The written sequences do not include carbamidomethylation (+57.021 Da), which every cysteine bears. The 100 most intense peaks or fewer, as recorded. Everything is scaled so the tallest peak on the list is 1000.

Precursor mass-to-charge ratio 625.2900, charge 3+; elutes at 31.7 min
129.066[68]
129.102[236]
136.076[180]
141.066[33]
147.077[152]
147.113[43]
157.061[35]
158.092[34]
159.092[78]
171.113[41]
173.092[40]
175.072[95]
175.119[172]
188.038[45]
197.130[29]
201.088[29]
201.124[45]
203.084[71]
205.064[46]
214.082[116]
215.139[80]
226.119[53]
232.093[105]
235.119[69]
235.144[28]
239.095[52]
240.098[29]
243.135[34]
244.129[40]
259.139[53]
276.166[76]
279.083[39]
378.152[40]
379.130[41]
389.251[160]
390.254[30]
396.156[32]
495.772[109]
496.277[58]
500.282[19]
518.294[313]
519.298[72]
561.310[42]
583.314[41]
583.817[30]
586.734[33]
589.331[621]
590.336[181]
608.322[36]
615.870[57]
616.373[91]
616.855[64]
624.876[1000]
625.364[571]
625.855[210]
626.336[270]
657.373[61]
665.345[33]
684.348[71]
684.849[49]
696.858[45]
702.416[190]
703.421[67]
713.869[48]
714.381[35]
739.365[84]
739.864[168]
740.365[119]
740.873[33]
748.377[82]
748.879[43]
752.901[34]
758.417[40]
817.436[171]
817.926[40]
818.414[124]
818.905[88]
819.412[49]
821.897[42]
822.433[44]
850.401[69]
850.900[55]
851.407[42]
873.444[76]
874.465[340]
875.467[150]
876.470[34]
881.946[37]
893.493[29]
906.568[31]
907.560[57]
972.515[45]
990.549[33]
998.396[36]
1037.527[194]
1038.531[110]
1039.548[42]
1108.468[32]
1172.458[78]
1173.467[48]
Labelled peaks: 175.119 y1 | 276.166 y2 | 389.251 y3 | 518.294 y4 | 589.331 y5 | 702.416 y6 | 817.436 y7 | 874.465 y8 | 1037.527 y9 | 583.314 y10++ | 684.348 y12++ | 748.377 y13++ | 821.897 y14++ | 850.401 y15++ | 175.072 b2 | 232.093 b3 | 379.130 b4 | 1172.458 b11 | 586.734 b11++ | 158.092 y1-NH3 | 259.139 y2-NH3 | 500.282 y4-H2O | 739.365 y13-H2O++ | 739.864 y13-NH3++ | 157.061 b2-H2O | 214.082 b3-H2O | 147.077 a2 | 173.092 internal AE-CO | 197.130 internal IT-H2O | 201.088 internal AE | 205.064 internal GM(+15.99) | 215.139 internal IT | 243.135 internal EI | 244.129 internal DK | 136.076 Imm-Y | 390.254 y3 13C | 519.298 y4 13C | 583.817 y10++ 13C | 590.336 y5 13C | 684.849 y12++ 13C | 703.421 y6 13C | 740.365 y13-NH3++ 13C | 740.873 y13-NH3++ 13C2 | 748.879 y13++ 13C | 850.900 y15++ 13C | 851.407 y15++ 13C2 | 875.467 y8 13C | 876.470 y8 13C2 | 1038.531 y9 13C | 1173.467 b11 13C
Candidate: SSGM(+15.99)QSDKYGDIAEITR - 0.99
PTMs: oxidation on M4
Precursor error: -2.2 ppm
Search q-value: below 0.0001
Protein match: FAD-binding PCMH-type domain-containing protein (FRAAL2801, Q0RM07)
Protein's organism: Frankia alni
Measured neutral mass: 1872.848 Da
Order taken from the database: S6-D7

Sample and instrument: The sample material stems from Frankia alni ACN14a. The sample: strain: ACN14a. Protease used: trypsin. The instrument used was Q Exactive.